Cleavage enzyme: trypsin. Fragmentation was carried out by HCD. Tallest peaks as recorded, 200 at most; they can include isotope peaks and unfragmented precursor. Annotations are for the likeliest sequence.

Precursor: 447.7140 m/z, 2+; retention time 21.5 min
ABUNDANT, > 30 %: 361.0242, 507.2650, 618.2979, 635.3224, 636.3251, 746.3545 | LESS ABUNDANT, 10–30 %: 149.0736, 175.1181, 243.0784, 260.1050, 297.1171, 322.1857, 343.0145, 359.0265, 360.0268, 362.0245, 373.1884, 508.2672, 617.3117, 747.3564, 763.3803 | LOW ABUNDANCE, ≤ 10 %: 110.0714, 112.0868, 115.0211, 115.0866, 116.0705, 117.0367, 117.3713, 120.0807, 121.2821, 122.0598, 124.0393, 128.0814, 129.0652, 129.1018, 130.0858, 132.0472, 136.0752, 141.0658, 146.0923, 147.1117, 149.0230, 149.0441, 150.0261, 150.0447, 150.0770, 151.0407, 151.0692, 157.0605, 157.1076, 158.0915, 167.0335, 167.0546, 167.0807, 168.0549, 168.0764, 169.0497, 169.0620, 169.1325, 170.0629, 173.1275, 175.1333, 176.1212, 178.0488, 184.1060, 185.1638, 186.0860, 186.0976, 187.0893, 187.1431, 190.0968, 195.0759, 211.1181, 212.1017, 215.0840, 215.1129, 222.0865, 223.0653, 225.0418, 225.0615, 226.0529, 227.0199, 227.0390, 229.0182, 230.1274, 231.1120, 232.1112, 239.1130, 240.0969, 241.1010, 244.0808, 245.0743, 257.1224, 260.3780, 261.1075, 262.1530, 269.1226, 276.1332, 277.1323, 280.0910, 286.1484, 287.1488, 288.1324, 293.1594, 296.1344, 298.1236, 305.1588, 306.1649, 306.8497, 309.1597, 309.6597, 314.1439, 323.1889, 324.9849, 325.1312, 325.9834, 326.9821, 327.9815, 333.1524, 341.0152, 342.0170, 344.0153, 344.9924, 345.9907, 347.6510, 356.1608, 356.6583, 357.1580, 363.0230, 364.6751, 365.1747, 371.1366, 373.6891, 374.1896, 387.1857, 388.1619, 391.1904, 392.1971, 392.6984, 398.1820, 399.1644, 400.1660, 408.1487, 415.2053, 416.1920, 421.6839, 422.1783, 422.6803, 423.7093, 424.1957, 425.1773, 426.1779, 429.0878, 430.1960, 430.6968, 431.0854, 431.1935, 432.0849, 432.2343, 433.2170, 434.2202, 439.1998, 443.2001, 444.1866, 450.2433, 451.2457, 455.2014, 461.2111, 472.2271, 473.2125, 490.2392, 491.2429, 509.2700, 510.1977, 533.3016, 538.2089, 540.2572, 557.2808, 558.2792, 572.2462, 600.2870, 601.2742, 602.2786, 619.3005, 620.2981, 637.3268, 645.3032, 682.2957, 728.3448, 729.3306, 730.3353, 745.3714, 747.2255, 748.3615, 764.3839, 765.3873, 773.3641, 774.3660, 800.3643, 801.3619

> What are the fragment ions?
112.0868 -> imm R-NH3, 120.0807 -> imm F, 157.1076 -> y_1-H2O, 158.0915 -> y_1-NH3, 175.1181 -> y_1, 176.1212 -> y_1 13C, 186.0860 -> QG internal, 187.0893 -> QG internal 13C, 232.1112 -> a_2, 243.0784 -> b_2-NH3, 244.0808 -> b_2-NH3 13C, 257.1224 -> QQ internal, 260.1050 -> b_2, 261.1075 -> b_2 13C, 276.1332 -> QF internal, 305.1588 -> y_2-NH3, 306.1649 -> y_2-NH3 13C, 314.1439 -> QQG internal, 322.1857 -> y_2, 323.1889 -> y_2 13C, 333.1524 -> GQF internal, 371.1366 -> b_3-NH3, 388.1619 -> b_3, 432.2343 -> y_3-H2O, 433.2170 -> y_3-NH3, 434.2202 -> y_3-NH3 13C, 439.1998 -> precursor-NH3 2+, 450.2433 -> y_3, 451.2457 -> y_3 13C, 461.2111 -> QGQF internal, 490.2392 -> y_4-NH3, 491.2429 -> y_4-NH3 13C, 507.2650 -> y_4, 508.2672 -> y_4 13C, 509.2700 -> y_4 13C2, 618.2979 -> y_5-NH3, 619.3005 -> y_5-NH3 13C, 620.2981 -> y_5-NH3 13C2, 635.3224 -> y_5, 636.3251 -> y_5 13C, 637.3268 -> y_5 13C2, 746.3545 -> y_6-NH3, 747.3564 -> y_6-NH3 13C, 748.3615 -> y_6-NH3 13C2, 763.3803 -> y_6, 764.3839 -> y_6 13C, 765.3873 -> y_6 13C2

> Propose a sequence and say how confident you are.
MQQGQFR, probability 99%

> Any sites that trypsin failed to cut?
It has none.